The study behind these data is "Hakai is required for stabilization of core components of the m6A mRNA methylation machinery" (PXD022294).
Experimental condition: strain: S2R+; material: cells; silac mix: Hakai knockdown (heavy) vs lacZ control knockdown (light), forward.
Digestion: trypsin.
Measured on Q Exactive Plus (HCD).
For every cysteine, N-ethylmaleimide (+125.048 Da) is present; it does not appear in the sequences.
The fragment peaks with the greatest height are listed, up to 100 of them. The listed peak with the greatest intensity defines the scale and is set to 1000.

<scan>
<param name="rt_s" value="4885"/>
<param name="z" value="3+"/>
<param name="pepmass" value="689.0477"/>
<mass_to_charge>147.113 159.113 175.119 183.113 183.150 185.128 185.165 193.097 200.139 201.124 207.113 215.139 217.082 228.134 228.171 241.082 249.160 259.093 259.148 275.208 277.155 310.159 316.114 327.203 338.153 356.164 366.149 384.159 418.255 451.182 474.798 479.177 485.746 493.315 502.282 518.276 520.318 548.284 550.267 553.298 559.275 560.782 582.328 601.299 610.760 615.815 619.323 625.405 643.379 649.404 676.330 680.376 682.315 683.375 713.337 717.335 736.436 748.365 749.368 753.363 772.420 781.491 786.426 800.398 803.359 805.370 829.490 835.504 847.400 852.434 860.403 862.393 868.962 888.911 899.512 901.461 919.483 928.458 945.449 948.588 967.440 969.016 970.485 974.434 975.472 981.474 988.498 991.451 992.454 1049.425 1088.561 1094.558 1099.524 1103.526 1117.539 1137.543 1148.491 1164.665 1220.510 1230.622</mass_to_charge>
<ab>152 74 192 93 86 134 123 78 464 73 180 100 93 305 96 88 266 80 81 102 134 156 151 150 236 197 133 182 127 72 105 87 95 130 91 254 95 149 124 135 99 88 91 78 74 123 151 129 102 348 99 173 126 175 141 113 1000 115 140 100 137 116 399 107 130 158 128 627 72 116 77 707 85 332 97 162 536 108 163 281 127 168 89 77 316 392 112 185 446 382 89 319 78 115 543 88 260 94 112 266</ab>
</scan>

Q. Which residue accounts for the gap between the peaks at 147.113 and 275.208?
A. For a gap of 128.095, the match is lysine (K), with residue mass 128.095.

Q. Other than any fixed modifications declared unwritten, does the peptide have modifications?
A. Affirmative: deamidation on Q11.

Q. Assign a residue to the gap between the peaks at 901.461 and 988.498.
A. A residue mass of 87.032, that of serine (S), matches the observed gap of 87.037.

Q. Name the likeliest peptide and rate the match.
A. KVTGGSLEESQ[+0.9840]LVSGVAFKK
Est. probability: 99%

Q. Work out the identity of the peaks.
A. y1 at 147.113 | GVA internal at 228.134 | b2 at 228.171 | y2 at 275.208 | y8++ at 418.255 | y9++ at 474.798 | b10-H2O++ at 485.746 | y4 at 493.315 | b11-H2O++ at 550.267 | b11++ at 559.275 | b12++ at 615.815 | b7 at 643.379 | y6 at 649.404 | precursor-NH3+++ at 683.375 | y7 at 736.436 | b8 at 772.420 | y8 at 835.504 | y17++ at 868.962 | b9 at 901.461 | y18++ at 919.483 | y9 at 948.588 | y19++ at 969.016 | b10-H2O at 970.485 | b10 at 988.498 | b11-H2O at 1099.524 | b11 at 1117.539 | y11 at 1164.665 | b12 at 1230.622